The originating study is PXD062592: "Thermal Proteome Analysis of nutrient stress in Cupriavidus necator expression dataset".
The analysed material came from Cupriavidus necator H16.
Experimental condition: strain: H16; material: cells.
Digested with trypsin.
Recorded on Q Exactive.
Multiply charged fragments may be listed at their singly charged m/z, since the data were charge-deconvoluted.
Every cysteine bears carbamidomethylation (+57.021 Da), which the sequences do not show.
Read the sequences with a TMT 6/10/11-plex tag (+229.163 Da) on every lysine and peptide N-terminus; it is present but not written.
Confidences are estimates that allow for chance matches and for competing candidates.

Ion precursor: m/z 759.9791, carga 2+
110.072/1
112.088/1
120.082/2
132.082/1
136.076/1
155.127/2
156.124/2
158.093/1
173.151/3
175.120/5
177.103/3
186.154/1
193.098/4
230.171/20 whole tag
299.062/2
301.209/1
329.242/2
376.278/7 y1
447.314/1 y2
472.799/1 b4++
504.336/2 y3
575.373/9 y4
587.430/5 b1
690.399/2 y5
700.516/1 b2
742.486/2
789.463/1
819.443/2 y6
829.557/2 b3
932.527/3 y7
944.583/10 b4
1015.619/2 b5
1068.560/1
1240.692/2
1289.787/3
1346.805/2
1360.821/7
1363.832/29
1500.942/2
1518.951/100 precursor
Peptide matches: {"KLEDAGAK": "99%"}
Modified residues: only the fixed ones
Elemental formula: C59[13C]12H122N13[15N]3O19
Monoisotopic mass: 1517.9386 Da
Precursor mass error: +3.3 ppm
Intensity explained: 67%
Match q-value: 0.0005
From protein: Large ribosomal subunit protein bL12 (rplL, Q0K605)
Observed mass: 1517.944 Da